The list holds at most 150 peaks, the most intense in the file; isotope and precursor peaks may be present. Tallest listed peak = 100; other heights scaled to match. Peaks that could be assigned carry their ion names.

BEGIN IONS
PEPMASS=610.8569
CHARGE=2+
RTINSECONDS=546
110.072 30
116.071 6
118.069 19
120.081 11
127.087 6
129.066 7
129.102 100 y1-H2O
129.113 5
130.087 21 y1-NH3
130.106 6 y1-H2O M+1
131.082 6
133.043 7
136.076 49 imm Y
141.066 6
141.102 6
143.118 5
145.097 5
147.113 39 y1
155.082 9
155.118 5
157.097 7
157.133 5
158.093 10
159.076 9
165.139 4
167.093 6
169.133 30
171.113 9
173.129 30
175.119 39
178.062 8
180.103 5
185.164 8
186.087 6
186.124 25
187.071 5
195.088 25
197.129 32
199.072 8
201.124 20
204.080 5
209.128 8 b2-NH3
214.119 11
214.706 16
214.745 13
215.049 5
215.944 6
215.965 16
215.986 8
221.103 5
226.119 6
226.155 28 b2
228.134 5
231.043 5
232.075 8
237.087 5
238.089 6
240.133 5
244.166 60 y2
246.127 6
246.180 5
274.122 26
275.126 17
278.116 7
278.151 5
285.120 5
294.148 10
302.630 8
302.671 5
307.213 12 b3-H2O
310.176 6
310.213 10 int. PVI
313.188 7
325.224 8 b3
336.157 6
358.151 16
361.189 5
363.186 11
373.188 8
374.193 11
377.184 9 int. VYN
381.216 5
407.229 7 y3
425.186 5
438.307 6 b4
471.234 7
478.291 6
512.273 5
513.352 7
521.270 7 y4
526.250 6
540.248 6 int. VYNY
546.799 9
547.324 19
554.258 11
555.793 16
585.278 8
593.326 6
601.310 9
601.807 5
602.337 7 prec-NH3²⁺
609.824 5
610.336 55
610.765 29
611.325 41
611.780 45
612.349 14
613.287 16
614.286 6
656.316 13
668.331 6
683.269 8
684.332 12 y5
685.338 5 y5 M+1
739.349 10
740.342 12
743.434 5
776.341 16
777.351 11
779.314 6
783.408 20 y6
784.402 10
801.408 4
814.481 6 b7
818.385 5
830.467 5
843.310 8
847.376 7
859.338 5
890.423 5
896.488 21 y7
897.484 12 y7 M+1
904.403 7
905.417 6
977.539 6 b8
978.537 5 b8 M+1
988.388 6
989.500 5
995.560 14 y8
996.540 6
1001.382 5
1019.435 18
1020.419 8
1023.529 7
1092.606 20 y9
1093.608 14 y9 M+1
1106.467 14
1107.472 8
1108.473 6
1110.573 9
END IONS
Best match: KPVIVYNYPK, very high, 99%
Mods: none
Elemental formula: C60H93N13O14
Precursor mass error: +2.3 ppm
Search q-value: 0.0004
Source protein: asparagine--tRNA ligase (LOC100827886, I1HLV4)
Organism: Brachypodium distachyon
Stretches of unproven order: none
Likely also present: GHYLNATAGTC(cam)EEMM(ox)K [z=3] - 195.088 b2; 294.148 y2; 358.151 b3; 425.186 y3; 471.234 b4; 585.278 b5; 656.316 b6; 683.269 y5; 843.310 y6

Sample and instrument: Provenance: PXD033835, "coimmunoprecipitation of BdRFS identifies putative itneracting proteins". The origin of the sample is Brachypodium distachyon. Recorded for this sample: material: leaf; health: healthy; extract: co-immunoprecipitation eluate, in-gel trypsin digest. The digest was prepared with trypsin. Spectra from Q Exactive HF, fragmentation method HCD.